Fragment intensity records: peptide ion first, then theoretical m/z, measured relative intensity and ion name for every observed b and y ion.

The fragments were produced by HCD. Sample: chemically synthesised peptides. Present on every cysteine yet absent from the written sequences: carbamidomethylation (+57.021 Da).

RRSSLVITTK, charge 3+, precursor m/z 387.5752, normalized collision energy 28
147.113 949 y1+
248.160 250 y2+
300.682 110 b5++
349.208 120 y3+
350.217 719 b6++
381.242 629 y7++
406.759 769 b7++
457.283 689 b8++
462.292 100 y4+
507.806 999 b9++
561.361 70 y5+
699.426 140 b6+

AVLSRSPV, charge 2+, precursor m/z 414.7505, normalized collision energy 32
118.086 60 y1+
171.113 160 b2+
215.139 70 y2+
302.171 20 y3+
329.698 20 y6++
458.272 40 y4+
527.330 10 b5+
545.304 410 y5+
614.362 20 b6+
658.388 999 y6+
757.457 20 y7+

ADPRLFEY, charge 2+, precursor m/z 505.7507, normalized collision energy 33
182.081 669 y1+
187.071 270 b2+
311.124 20 y2+
350.692 20 b6++
412.719 70 y6++
415.214 10 b7++
440.225 40 b4+
553.309 40 b5+
700.378 70 b6+
727.377 40 y5+
824.430 999 y6+
829.420 100 b7+

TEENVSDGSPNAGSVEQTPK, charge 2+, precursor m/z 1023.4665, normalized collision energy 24
231.098 70 b2+
244.166 210 y2+
345.213 120 y3+
360.140 50 b3+
473.272 60 y4+
474.183 150 b4+
564.288 10 y11++
573.251 350 b5+
602.314 150 y5+
660.284 60 b6+
701.383 60 y6+
737.344 30 y15++
775.310 100 b7+
786.879 20 y16++
788.415 60 y7+
832.332 50 b8+
843.900 80 y17++
845.436 190 y8+
908.421 100 y18++
916.473 90 y9+
919.364 280 b9+
972.943 10 y19++
1016.417 10 b10+
1030.516 30 y10+
1127.569 999 y11+
1130.460 30 b11+
1201.497 70 b12+
1214.601 120 y12+
1258.518 20 b13+
1271.623 300 y13+
1345.550 20 b14+
1386.650 200 y14+
1444.619 20 b15+
1473.682 609 y15+
1572.750 60 y16+
1686.793 20 y17+
1701.720 20 b17+
1802.767 50 b18+

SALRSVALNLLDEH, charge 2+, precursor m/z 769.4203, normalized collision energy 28
156.077 999 y1+
285.119 280 y2+
400.146 280 y3+
428.262 40 b4+
456.767 80 b9++
513.230 100 y4+
513.309 70 b10++
569.851 10 b11++
614.362 60 b6+
626.314 40 y5+
627.364 20 b12++
685.399 60 b7+
690.386 20 y12++
740.357 70 y6+
798.483 120 b8+
853.441 30 y7+
912.526 140 b9+
924.479 30 y8+
1025.610 120 b10+
1138.694 160 b11+
1253.721 340 b12+
1382.764 350 b13+

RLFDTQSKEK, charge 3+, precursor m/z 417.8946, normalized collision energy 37
147.113 90 y1+
270.192 380 b2+
276.155 120 y2+
404.250 110 y3+
417.261 430 b3+
491.282 260 y4+
532.288 999 b4+
633.336 120 b5+
761.394 50 b6+

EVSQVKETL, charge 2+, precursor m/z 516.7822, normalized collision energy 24
132.102 340 y1+
229.118 340 b2+
233.150 220 y2+
316.150 30 b3+
362.192 20 y3+
402.727 250 y7++
444.209 40 b4+
451.235 60 b8++
452.261 30 y8++
490.287 509 y4+
543.277 70 b5+
589.356 410 y5+
671.372 10 b6+
717.414 130 y6+
800.415 100 b7+
804.446 999 y7+
901.463 150 b8+
903.515 10 y8+

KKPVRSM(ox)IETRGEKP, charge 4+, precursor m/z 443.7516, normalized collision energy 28
116.071 300 y1+
129.102 290 b2++
257.197 70 b2+
344.193 120 y6++
473.586 20 y12+++
505.936 999 y13+++
510.280 20 b13+++
543.310 90 b9++
548.635 190 y14+++
552.979 90 b14+++
709.875 110 y12++
758.401 50 y13++
764.917 50 b13++

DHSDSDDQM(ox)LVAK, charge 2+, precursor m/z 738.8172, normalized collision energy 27
147.113 80 y1+
218.150 260 y2+
253.093 999 b2+
317.218 100 y3+
340.125 160 b3+
430.302 50 y4+
450.652 20 b8++
455.152 110 b4+
524.170 200 b9++
542.184 50 b5+
577.338 30 y5+
580.712 50 b10++
630.246 20 b11++
657.211 60 b6+
681.304 190 y12++
705.396 80 y6+
772.238 90 b7+
820.423 70 y7+
900.297 50 b8+
935.450 60 y8+
1022.482 110 y9+
1047.332 100 b9+
1137.509 150 y10+
1224.541 509 y11+
1259.484 110 b11+
1330.522 50 b12+

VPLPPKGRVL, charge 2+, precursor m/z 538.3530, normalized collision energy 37
132.102 110 y1+
197.128 420 b2+
310.213 40 b3+
335.224 260 y6++
383.750 999 y7++
407.265 30 b4+
444.293 40 y4+
488.819 30 y9++
572.388 90 y5+
669.441 629 y6+
766.493 979 y7+
879.577 230 y8+
976.630 110 y9+

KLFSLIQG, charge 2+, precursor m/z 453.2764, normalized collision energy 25
204.098 350 y2+
242.186 30 b2+
317.182 60 y3+
351.731 70 b6++
389.255 70 b3+
415.760 20 b7++
476.287 40 b4+
589.371 949 b5+
702.455 999 b6+
830.513 20 b7+